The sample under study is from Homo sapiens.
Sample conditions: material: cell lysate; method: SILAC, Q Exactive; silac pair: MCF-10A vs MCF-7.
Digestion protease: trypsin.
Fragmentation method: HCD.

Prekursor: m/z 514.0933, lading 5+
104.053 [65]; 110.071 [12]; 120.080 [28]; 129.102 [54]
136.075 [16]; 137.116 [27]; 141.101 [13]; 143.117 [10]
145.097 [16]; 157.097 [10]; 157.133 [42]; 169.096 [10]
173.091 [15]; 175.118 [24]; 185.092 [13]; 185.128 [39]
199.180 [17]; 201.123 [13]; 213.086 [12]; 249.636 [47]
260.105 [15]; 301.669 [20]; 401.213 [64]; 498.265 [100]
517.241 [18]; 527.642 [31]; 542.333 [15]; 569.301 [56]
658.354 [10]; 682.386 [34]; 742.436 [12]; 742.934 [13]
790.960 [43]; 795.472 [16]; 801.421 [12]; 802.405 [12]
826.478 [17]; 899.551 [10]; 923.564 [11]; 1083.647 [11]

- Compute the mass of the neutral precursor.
  That works out to 2565.430 Da: (m/z − 1.00728) × 5.

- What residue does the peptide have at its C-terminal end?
  That is arginine (R).

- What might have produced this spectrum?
  1. MQKEITALAPSTMKIKIIAPPER (99%)

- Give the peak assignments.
  imm. M 104.053; internal AP-CO 141.101; internal TA-CO 145.097; internal PS-CO 157.097; internal AL-CO 157.133; internal AP 169.096; internal TA 173.091; y1 175.118; internal PS 185.092; internal AL 185.128; y4²⁺ 249.636; b2 260.105; y3 401.213; y4 498.265; b4 517.241; y14³⁺ 527.642; y5 569.301; internal PSTMKI 658.354; y6 682.386; y13²⁺ 742.436; y13²⁺ iso1 742.934; y14²⁺ 790.960; y7 795.472; b7 802.405; y15²⁺ 826.478; y8 923.564

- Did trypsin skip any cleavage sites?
  It contains 3, located after K3, K14 and K16.

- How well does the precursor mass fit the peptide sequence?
  The calculated value is m/z 514.0950, and the resulting error is -3.3 ppm.

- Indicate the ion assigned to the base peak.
  The m/z 498.265 peak is y4, meaning the last 4 residues (PPER), charge 1+.